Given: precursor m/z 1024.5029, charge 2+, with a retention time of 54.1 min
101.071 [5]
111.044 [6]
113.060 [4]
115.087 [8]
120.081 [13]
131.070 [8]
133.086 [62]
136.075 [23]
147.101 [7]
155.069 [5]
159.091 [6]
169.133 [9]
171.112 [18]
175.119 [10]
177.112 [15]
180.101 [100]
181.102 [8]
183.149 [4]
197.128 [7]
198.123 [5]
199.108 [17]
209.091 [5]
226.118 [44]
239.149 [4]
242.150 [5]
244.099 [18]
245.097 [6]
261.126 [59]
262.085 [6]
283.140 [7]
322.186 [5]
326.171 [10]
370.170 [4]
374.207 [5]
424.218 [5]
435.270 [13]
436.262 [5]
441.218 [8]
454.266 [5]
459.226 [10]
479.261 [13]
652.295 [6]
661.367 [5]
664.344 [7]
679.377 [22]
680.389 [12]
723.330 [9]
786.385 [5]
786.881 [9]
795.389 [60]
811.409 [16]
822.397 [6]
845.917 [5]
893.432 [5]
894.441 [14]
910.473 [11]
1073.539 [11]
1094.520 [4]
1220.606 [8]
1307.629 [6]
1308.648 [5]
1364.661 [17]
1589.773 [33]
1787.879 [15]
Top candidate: LM(+15.99)PTPQGSFYVFNDIFR [0.99]
Molecular formula: C96H138N22O26S | Calculated monoisotopic mass: 2046.9873 Da | Explained intensity: 55% | Cleavages seen: 13 of 16 | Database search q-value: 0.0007 | Observed mass: 2046.991 Da | Termini: one end was not made by the enzyme | Stretches of unproven order: L1-M2, P5-Q6, N13-D14
Ions assigned: 795.389 = y13(2+), 261.126 = b2, 226.118 = internal PQ, 1589.773 = y13, 136.075 = immonium Y, 171.112 = internal PT-CO, 199.108 = internal PT, 1364.661 = y11, 811.409 = y6, 1787.879 = y15, 894.441 = y15(2+), 120.081 = immonium F, 435.270 = y3, 1073.539 = y8, 910.473 = y7, 175.119 = y1, 459.226 = b4, 786.881 = y13-NH3(2+), 1220.606 = y9, 441.218 = b4-H2O, 664.344 = y5, 283.140 = internal PQG, 197.128 = b2-CH4SO, 1307.629 = y10, 245.097 = internal M(+15.99)P, 322.186 = y2, 786.385 = y13-H2O(2+), 845.917 = y14(2+), 198.123 = internal PQ-CO, 424.218 = internal PTPQ, 101.071 = immonium Q, 370.170 = internal PQGS

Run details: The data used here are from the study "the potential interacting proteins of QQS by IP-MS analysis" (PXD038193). The biological material was derived from Arabidopsis thaliana. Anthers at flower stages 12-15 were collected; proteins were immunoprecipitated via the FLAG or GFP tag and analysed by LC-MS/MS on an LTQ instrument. The sample: material: anthers; time: flower stage 12-15; genotype: QQS overexpression (35S:QQS-Flag); extract: anti-FLAG immunoprecipitation. Digestion was done with trypsin. Recorded with HCD fragmentation (instrument: LTQ).